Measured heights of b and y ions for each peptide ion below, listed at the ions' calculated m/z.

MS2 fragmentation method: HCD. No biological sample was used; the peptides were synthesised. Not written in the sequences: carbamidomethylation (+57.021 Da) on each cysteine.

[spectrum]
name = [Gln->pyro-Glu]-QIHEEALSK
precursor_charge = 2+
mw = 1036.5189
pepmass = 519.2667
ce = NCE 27
407.209=100 "y7²⁺" | 676.351=54 "y6" | 691.305=52 "b6" | 362.182=42 "b3" | 234.145=38 "y2" |
804.389=26 "b7" | 547.309=25 "y5" | 620.267=24 "b5" | 147.113=23 "y1" | 491.225=23 "b4" |
418.266=16 "y4" | 891.421=12 "b8" | 347.229=8 "y3" | 813.410=5 "y7" | 446.214=2 "b8²⁺" |
463.751=1 "y8²⁺"

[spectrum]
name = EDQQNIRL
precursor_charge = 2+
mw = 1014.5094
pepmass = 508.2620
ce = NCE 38
288.203=100 "y2" | 515.330=95 "y4" | 643.389=87 "y5" | 401.287=45 "y3" | 771.447=40 "y6" |
886.474=13 "y7" | 132.102=7 "y1" | 245.077=5 "b2" | 373.135=4 "b3"

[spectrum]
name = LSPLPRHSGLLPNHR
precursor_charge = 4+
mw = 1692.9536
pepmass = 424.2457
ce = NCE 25
642.358=100 "y11²⁺" | 523.274=91 "y4" | 498.620=81 "y13³⁺" | 428.574=33 "y11³⁺" | 201.123=31 "b2" |
527.630=28 "y14³⁺" | 262.140=25 "y4²⁺" | 698.900=10 "y12²⁺" | 426.221=8 "y3" | 529.809=8 "b10²⁺" |
636.358=8 "y5" | 473.267=7 "b9²⁺" | 175.119=5 "y1" | 318.682=4 "y5²⁺" | 396.223=4 "y10³⁺" |
466.269=4 "y12³⁺" | 312.178=3 "y2" | 447.251=3 "y8²⁺" | 806.463=1 "y7" | 945.526=1 "b9"

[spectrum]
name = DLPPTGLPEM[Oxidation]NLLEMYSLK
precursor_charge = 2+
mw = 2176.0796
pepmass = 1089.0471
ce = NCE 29
974.992=100 "y17²⁺" | 694.377=12 "b7" | 581.293=6 "b6" | 1483.717=6 "y12" | 347.229=5 "y3" |
229.118=4 "b2" | 510.292=4 "y4" | 641.333=4 "y5" | 742.362=4 "y12²⁺" | 147.113=2 "y1" |
260.197=2 "y2" | 326.171=2 "b3" | 770.375=2 "y6" | 926.465=2 "y16²⁺" | 883.459=1 "y7"

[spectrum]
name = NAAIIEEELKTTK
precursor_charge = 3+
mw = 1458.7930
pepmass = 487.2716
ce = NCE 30
545.803=100 "y9²⁺" | 977.515=72 "y8" | 186.087=60 "b2" | 848.472=44 "y7" | 637.864=40 "y11²⁺" |
489.261=36 "y8²⁺" | 602.345=36 "y10²⁺" | 257.124=32 "b3" | 1090.599=32 "y9" | 147.113=20 "y1" |
477.303=20 "y4" | 719.430=20 "y6" | 349.208=16 "y3" | 590.387=16 "y5" | 248.160=8 "y2" |
295.697=8 "y5²⁺" | 424.740=8 "y7²⁺" | 673.382=8 "y12²⁺" | 370.208=4 "b4"

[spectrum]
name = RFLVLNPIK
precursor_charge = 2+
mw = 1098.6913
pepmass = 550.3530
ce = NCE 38
743.456=100 "b6" | 147.113=31 "y1" | 629.413=30 "b5" | 516.329=27 "b4" | 357.250=11 "y3" |
260.197=6 "y2" | 417.261=6 "b3" | 953.593=3 "b8" | 315.210=2 "b5²⁺" | 840.509=2 "b7" |
258.668=1 "b4²⁺" | 420.758=1 "b7²⁺" | 471.293=1 "y4" | 584.377=1 "y5"

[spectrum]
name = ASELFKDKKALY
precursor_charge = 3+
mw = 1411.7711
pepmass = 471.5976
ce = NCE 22
627.858=100 "y10²⁺" | 671.374=94 "y11²⁺" | 563.337=34 "y9²⁺" | 616.356=25 "b11²⁺" | 159.076=22 "b2" |
182.081=18 "y1" | 506.795=17 "y8²⁺" | 676.366=9 "b6" | 311.700=5 "y5²⁺" | 460.248=4 "b8²⁺" |
288.119=3 "b3" | 433.261=3 "y7²⁺" | 791.393=3 "b7" | 295.165=2 "y2" | 401.203=2 "b4" |
559.814=2 "b10²⁺" | 622.392=2 "y5" | 737.419=2 "y6" | 369.213=1 "y6²⁺" | 494.297=1 "y4" |
524.295=1 "b9²⁺"

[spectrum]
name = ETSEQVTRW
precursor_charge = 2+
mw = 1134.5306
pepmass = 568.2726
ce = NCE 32
689.373=100 "y5" | 905.448=98 "y7" | 561.314=97 "y4" | 462.246=96 "y3" | 818.416=36 "y6" |
361.198=34 "y2" | 231.098=13 "b2" | 205.097=9 "y1" | 931.448=6 "b8" | 1006.495=6 "y8" |
318.130=2 "b3" | 345.190=2 "y5²⁺" | 447.172=2 "b4" | 453.227=2 "y7²⁺" | 503.751=1 "y8²⁺" |
575.231=1 "b5"

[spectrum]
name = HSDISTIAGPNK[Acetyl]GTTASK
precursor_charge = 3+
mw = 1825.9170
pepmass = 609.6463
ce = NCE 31
473.254=100 "y9²⁺" | 641.289=74 "b6" | 1002.521=73 "y10" | 564.299=55 "y6" | 945.500=53 "y9" |
501.764=50 "y10²⁺" | 1073.559=37 "y11" | 754.373=33 "b7" | 734.404=26 "y7" | 147.113=25 "y1" |
848.447=22 "y8" | 453.209=18 "b4" | 825.410=18 "b8" | 537.283=14 "y11²⁺" | 882.432=14 "b9" |
406.230=13 "y4" | 234.145=7 "y2" | 744.407=7 "y15²⁺" | 340.125=6 "b3" | 413.209=6 "b8²⁺" |
305.182=5 "y3" | 377.690=4 "b7²⁺" | 507.277=4 "y5"

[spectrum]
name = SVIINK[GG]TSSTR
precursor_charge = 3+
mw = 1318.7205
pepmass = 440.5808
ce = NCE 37
551.278=100 "y5" | 907.459=91 "y7" | 450.231=61 "y4" | 187.108=40 "b2" | 793.416=37 "y6" |
363.199=20 "y3" | 175.119=19 "y1" | 1020.543=16 "y8" | 397.212=12 "y6²⁺" | 276.167=7 "y2" |
300.192=6 "b3" | 454.233=6 "y7²⁺" | 510.775=2 "y8²⁺"

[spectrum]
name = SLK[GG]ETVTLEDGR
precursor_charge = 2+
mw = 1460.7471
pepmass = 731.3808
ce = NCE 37
1019.500=100 "y9" | 890.458=81 "y8" | 232.140=74 "y2" | 690.342=41 "y6" | 175.119=39 "y1" |
789.410=31 "y7" | 443.261=29 "b3" | 347.167=19 "y3" | 201.123=15 "b2" | 589.294=14 "y5" |
673.352=12 "b5" | 1261.638=11 "y10" | 476.210=10 "y4"

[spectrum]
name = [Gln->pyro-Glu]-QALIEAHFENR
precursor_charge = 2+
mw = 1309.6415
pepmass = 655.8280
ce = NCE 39
902.411=100 "y7" | 773.369=91 "y6" | 565.273=83 "y4" | 702.332=70 "y5" | 289.162=59 "y2" |
351.670=43 "y5²⁺" | 175.119=29 "y1" | 418.204=29 "y3" | 409.245=27 "b4" | 296.160=24 "b3" |
1015.496=23 "y8" | 387.188=12 "y6²⁺" | 538.287=8 "b5" | 451.709=7 "y7²⁺" | 508.251=7 "y8²⁺" |
183.076=4 "b2" | 746.383=4 "b7" | 609.324=2 "b6" | 1128.580=1 "y9"

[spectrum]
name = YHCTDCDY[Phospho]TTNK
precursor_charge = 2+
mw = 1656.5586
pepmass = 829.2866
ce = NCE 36
301.130=100 "b2" | 461.160=21 "b3" | 261.156=16 "y2" | 747.755=15 "y11²⁺" | 1197.413=13 "y9" |
952.292=10 "b7" | 147.113=8 "y1" | 1096.365=8 "y8" | 463.251=5 "y4" | 706.281=5 "y5" |
981.338=5 "y7" | 1357.444=5 "y10" | 362.203=4 "y3" | 1195.322=3 "b8"

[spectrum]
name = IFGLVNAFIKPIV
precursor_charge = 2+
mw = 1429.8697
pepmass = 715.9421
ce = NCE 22
715.414=100 "b7" | 328.223=32 "y3" | 901.551=28 "y8" | 456.318=22 "y4" | 1000.619=22 "y9" |
657.403=21 "b12²⁺" | 261.160=16 "b2" | 318.181=16 "b3" | 1170.724=16 "y11" | 431.265=15 "b4" |
975.566=13 "b9" | 530.334=12 "b5" | 659.400=12 "y12²⁺" | 1103.661=10 "b10" | 569.402=9 "y5" |
787.508=7 "y7" | 862.482=7 "b8" | 600.861=6 "b11²⁺" | 644.377=4 "b6" | 118.086=1 "y1"